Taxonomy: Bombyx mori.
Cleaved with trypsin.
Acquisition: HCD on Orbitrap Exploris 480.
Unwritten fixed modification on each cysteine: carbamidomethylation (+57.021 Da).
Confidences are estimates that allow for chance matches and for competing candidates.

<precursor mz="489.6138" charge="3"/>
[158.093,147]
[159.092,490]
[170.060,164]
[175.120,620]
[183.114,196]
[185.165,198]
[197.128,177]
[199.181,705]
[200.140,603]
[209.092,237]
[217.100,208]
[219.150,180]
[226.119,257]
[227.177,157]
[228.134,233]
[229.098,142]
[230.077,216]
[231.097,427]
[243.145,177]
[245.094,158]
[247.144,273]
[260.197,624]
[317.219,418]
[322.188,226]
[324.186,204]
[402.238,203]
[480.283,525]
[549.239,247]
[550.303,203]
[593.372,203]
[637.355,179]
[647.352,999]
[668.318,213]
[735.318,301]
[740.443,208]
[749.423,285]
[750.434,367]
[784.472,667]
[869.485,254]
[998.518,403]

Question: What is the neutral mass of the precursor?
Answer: The expression (m/z − 1.00728) × 3 evaluates to 1465.820 Da.

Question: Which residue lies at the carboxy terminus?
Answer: The residue is lysine (K).

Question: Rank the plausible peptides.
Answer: LLNKEEFLYGIK
Match confidence: firm

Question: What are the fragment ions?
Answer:
- 199.18: a2
- 227.18: b2
- 260.20: y2
- 317.22: y3
- 324.19: b3-NH3
- 480.28: y4
- 593.37: y5
- 740.44: y6
- 869.49: y7
- 998.52: y8